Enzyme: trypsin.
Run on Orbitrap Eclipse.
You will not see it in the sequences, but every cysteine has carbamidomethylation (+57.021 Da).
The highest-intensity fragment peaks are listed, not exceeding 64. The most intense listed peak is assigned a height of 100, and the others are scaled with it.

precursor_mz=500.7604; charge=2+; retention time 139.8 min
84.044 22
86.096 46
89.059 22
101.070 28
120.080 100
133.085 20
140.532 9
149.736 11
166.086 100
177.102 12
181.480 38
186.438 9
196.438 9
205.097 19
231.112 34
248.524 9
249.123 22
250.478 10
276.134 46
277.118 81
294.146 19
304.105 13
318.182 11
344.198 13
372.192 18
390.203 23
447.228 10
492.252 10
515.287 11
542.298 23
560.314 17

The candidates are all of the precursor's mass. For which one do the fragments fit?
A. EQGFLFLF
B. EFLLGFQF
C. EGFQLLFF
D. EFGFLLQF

Option B: EFLLGFQF.

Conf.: 99%
Peaks accounted for: 166.086 [y_1 +F], 294.146 [y_2 +Q], 277.118 [b_2 +EF], 390.203 [b_3 +L], 560.314 [b_5 +LG], 276.134 [y_2-H2O], 372.192 [b_3-H2O], 542.298 [b_5-H2O], 249.123 [a_2], 492.252 [precursor-NH3^2], 177.102 [GF-CO internal], 205.097 [GF internal], 318.182 [LGF internal], 84.044 [imm. E-H2O], 86.096 [imm. L/I], 101.070 [imm. Q], 120.080 [imm. F]